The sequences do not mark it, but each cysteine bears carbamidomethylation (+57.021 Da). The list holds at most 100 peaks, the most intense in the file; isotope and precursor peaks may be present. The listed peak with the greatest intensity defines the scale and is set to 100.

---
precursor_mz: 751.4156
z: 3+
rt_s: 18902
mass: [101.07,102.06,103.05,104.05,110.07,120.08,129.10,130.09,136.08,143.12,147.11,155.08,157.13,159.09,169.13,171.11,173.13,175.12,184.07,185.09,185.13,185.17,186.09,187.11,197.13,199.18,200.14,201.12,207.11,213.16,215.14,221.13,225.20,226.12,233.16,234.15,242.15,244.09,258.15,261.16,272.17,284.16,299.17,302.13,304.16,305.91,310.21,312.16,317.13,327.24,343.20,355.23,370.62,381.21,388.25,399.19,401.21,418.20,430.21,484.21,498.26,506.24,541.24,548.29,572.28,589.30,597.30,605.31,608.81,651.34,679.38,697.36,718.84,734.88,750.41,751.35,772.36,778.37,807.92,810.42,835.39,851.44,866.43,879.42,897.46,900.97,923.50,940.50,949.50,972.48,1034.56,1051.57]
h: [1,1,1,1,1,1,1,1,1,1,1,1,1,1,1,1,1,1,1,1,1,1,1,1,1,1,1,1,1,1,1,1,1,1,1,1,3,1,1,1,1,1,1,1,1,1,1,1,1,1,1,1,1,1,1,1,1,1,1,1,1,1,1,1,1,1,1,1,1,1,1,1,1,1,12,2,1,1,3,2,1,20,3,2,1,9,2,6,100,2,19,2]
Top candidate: ALGLPVSDVVQAISIAEREER, good
Elemental formula: C97H166N28O33 | Intensity explained: 79% | Bond coverage: 9 of 20 | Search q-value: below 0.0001 | Observed mass: 2251.225 Da
Peak annotations: y17++ at 949.50, y15++ at 851.44, y19++ at 1034.56, y16++ at 900.97, y17-H2O++ at 940.50, b3 at 242.15, y8-NH3 at 972.48, b2 at 185.13, a4 at 327.24, y6-NH3 at 772.36, y2 at 304.16, PVSDV internal at 498.26, y4 at 589.30, y11++ at 651.34, a2 at 157.13, PVSD internal at 399.19, y1 at 175.12, y4-NH3 at 572.28, PV-CO internal at 169.13, PV internal at 197.13, b4 at 355.23, LPV internal at 310.21, LG-CO internal at 143.12, VQA internal at 299.17, IS internal at 201.12, IS-CO internal at 173.13, VSD internal at 302.13, LG internal at 171.11, Q immonium at 101.07, VS internal at 187.11, E immonium at 102.06

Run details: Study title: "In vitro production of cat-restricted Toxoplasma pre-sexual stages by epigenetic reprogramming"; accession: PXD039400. Species in the dataset: Homo sapiens and Toxoplasma gondii RH. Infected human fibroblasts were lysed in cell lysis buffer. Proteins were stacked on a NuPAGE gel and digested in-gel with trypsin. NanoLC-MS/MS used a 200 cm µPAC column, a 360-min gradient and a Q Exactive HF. The sample: strain: RH AP2XII-1 mAID / AP2XI-2 mAID; material: infected human foreskin fibroblast cells; genotype: AP2XII-1 and AP2XI-2 conditional double knockdown (auxin-inducible degron); treatment: indole-3-acetic acid (AP2 depletion); time: 48 h; medium: DMEM with 10% fetal bovine serum. enzyme=trypsin. The mass spectrometer was Q Exactive HF.